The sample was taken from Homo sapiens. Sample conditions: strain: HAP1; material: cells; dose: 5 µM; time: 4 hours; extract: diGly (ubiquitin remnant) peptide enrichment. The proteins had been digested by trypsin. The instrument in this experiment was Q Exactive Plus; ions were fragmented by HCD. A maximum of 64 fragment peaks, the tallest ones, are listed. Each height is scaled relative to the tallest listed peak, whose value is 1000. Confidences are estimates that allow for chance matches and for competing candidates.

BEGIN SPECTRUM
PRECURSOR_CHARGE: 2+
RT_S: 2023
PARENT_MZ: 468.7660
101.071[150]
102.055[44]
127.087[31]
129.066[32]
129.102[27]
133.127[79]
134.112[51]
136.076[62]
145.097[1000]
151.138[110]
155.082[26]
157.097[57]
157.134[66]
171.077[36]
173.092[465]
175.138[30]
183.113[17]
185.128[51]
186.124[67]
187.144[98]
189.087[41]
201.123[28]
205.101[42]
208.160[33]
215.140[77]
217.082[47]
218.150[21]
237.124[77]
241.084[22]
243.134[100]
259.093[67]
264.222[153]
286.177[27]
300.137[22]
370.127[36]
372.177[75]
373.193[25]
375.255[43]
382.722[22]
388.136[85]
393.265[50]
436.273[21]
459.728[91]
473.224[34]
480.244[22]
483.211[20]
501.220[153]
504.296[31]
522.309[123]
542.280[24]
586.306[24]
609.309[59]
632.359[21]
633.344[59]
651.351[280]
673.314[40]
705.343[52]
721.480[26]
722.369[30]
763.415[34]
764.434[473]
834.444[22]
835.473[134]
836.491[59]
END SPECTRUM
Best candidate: TALEEEIK(+4)
Reliability: high, 99%
PTMs: a SILAC label on K8 | Chemical formula: C40H65[2H]4N9O16 | Intensity explained: 72% | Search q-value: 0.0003 | Taxon: Homo sapiens | Precursor neutral mass: 935.517 Da | Residues the ladder does not order: none
Fragment annotation: y1 at 151.138, y2 at 264.222, y3 at 393.265, y4 at 522.309, y5 at 651.351, y6 at 764.434, y6(2+) at 382.722, y7 at 835.473, b2 at 173.092, b3 at 286.177, y1-H2O at 133.127, y1-NH3 at 134.112, y3-H2O at 375.255, y4-H2O at 504.296, y5-H2O at 633.344, b2-H2O at 155.082, a2 at 145.097, int. AL-CO at 157.134, int. AL at 185.128, int. LE-CO at 215.140, int. EE-H2O at 241.084, int. LE at 243.134, int. EE at 259.093, int. EEE-H2O at 370.127, int. LEE at 372.177, int. EEE at 388.136, int. LEEE at 501.220, E immonium at 102.055